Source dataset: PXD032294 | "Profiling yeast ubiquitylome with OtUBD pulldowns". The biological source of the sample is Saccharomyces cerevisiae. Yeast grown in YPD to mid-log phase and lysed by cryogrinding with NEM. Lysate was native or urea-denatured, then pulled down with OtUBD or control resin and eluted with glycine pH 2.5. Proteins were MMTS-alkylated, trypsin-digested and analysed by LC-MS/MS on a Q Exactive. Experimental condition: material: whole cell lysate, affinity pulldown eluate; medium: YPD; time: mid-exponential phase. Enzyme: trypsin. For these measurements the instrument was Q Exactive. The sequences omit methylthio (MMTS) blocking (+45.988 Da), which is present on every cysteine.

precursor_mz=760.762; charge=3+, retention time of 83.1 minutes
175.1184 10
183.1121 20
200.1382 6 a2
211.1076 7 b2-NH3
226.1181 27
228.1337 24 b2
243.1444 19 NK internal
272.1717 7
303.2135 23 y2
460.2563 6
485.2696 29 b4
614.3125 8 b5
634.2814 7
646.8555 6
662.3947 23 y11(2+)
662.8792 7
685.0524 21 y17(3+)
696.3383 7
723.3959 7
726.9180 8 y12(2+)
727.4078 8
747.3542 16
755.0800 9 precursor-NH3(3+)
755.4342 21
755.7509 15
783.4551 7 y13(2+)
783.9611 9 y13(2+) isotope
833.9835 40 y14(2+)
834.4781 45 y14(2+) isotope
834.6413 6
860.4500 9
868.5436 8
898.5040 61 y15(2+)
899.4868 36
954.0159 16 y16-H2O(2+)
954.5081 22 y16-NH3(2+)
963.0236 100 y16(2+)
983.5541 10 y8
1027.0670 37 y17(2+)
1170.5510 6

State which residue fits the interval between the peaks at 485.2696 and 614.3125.
Delta = 129.0429; match: glutamate (E) (residue mass 129.0426).

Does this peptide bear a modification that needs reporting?
No modifications to list.

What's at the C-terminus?
Lysine, K.

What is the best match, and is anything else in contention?
LNKEETIELARPVLQQDRK
Reliability: 99%